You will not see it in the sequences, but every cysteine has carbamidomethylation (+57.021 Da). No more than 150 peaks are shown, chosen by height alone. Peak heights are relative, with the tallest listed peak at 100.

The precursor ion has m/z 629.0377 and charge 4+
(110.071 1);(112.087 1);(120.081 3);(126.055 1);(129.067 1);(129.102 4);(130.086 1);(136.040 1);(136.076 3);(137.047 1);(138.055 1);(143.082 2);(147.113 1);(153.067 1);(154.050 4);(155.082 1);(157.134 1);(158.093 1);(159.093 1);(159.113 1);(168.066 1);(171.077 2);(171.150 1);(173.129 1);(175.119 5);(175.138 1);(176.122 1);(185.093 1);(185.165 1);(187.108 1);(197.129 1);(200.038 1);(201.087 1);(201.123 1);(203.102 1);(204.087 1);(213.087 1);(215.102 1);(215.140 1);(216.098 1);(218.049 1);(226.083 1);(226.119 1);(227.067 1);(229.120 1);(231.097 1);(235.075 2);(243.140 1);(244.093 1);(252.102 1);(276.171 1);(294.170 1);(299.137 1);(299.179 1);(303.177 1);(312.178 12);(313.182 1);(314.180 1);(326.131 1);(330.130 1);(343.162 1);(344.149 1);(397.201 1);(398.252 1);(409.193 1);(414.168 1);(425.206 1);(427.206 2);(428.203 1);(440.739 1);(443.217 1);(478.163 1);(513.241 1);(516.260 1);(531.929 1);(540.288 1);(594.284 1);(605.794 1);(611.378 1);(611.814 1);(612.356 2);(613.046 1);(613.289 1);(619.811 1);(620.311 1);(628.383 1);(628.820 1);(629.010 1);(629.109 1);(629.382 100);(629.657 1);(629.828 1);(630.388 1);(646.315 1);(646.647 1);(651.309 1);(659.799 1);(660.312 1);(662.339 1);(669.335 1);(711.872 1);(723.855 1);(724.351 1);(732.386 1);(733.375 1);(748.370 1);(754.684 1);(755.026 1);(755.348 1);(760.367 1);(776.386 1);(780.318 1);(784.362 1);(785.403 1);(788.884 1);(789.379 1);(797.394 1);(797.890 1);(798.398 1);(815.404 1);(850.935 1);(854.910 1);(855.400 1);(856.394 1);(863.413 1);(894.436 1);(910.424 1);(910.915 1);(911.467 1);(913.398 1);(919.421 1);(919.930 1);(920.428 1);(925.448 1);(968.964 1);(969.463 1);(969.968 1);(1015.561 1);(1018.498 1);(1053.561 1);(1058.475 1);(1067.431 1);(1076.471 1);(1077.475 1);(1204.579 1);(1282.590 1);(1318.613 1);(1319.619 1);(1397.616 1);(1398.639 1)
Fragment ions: 312.178 [y2] | 175.119 [y1] | 120.081 [imm. F] | 136.076 [imm. Y] | 171.077 [b2-CH4SO] | 427.206 [y3] | 235.075 [b2] | 110.071 [imm. H] | 313.182 [y2 iso1] | 244.093 [int(QD)] | 187.108 [int(DV-CO)] | 1076.471 [y8] | 540.288 [y4] | 669.335 [y5] | 343.162 [int(QDV)] | 784.362 [y6] | 919.421 [y14²⁺] | 215.102 [int(DV)] | 910.915 [y14-NH3²⁺] | 913.398 [y7] | 201.123 [int(VE-CO)] | 919.930 [y14²⁺ iso1] | 797.394 [y12²⁺] | 797.890 [y12²⁺ iso1] | 968.964 [y15²⁺] | 969.463 [y15²⁺ iso1] | 920.428 [y14²⁺ iso2] | 646.315 [y15³⁺] | 478.163 [b4] | 229.120 [int(VE)] | 613.289 [y14³⁺] | 531.929 [y12³⁺] | 910.424 [y14-H2O²⁺] | 1067.431 [b9] | 1077.475 [y8 iso1] | 158.093 [y1-NH3] | 724.351 [y11²⁺ iso1] | 789.379 [y12-NH3²⁺ iso1] | 1058.475 [y8-H2O] | 176.122 [y1 iso1] | 409.193 [y3-H2O] | 1318.613 [y10] | 294.170 [y2-H2O] | 1204.579 [y9] | 969.968 [y15²⁺ iso2] | 112.087 [imm. R-NH3] | 1018.498 [y16²⁺] | 723.855 [y11²⁺] | 344.149 [int(VED)] | 216.098 [int(QD-CO)] | 594.284 [y9-NH3²⁺] | 276.171 [int(FK)] | 443.217 [int(DVVE)] | 646.647 [y15³⁺ iso1] | 659.799 [y10²⁺] | 760.367 [y18³⁺] | 788.884 [y12-NH3²⁺] | 854.910 [y13²⁺] | 299.137 [b3-CH4SO] | 798.398 [y12²⁺ iso2] | 1319.619 [y10 iso1]
Rank 1: SM(+15.99)QDVVEDFKNKYEDEIN(+0.98)HR, secure
Formula: C106H161N29O40S
Calculated mass: 2512.1176 Da
Precursor mass error: +1.6 ppm
Intensity explained: 28%
Bonds covered: 17 of 19
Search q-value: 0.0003
From protein: Keratin, type II cytoskeletal 7 (KRT7, P08729)
Species: Homo sapiens
Residues whose order the peaks leave open: S1-M2, Q3-D4

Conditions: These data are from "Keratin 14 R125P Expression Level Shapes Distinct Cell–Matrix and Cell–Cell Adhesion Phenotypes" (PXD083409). Species sampled: Homo sapiens. Recorded for this sample: material: integrin adhesion complexes from keratinocytes; time: 72 h culture; extract: DTBP-crosslinked integrin adhesion complex isolation, in-gel trypsin digestion. Protein cleavage by trypsin. Spectra were acquired on Q Exactive HF.